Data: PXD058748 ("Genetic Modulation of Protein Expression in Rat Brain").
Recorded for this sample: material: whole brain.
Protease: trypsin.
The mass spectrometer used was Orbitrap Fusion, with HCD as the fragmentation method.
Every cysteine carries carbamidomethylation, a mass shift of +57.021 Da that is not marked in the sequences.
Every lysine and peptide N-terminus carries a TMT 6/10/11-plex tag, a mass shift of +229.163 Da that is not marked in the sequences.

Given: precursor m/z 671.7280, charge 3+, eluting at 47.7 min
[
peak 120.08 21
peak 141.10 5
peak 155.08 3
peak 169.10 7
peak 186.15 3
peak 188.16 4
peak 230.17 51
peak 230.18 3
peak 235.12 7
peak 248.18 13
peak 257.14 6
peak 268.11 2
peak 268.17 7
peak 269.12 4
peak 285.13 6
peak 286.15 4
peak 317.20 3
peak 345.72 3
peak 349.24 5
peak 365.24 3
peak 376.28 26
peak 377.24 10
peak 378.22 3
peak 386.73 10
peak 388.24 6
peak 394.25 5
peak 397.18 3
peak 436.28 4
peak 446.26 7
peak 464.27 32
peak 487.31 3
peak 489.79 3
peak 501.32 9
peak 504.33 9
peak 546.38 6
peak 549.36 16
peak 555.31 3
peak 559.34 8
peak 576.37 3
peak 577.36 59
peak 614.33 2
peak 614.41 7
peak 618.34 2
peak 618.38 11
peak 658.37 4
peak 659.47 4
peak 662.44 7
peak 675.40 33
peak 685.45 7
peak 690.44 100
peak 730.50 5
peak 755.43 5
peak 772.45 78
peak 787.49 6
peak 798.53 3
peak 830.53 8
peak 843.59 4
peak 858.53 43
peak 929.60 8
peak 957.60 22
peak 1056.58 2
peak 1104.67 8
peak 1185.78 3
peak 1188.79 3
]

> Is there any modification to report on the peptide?
Nope.

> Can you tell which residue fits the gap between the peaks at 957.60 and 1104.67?
The residue mass of phenylalanine (F) is 147.07, which matches the gap of 147.07.

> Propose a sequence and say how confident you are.
FSILPAVFHPGNQK, almost certain, 99%

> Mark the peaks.
mz,ion
120.08,immonium F
141.10,PA-CO internal
155.08,PG internal
169.10,PA internal
230.17,whole tag
235.12,HP internal
257.14,FH-CO internal
268.17,PAV internal
269.12,PGN internal
285.13,FH internal
349.24,a(1)
376.28,y(1)
377.24,b(1)
378.22,y(5)-NH3^2
386.73,y(5)^2
397.18,PGNQ internal
436.28,a(2)
446.26,b(2)-H2O
464.27,b(2)
487.31,y(2)-NH3
504.33,y(2)
549.36,a(3)
559.34,b(3)-H2O
577.36,b(3)
618.38,y(3)
658.37,y(4)-NH3
662.44,a(4)
675.40,y(4)
690.44,b(4)
755.43,b(12)^2
772.45,y(5)
787.49,b(5)
830.53,a(6)
858.53,b(6)
929.60,a(7)
957.60,b(7)
1056.58,y(7)
1104.67,b(8)

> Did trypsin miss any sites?
Zero.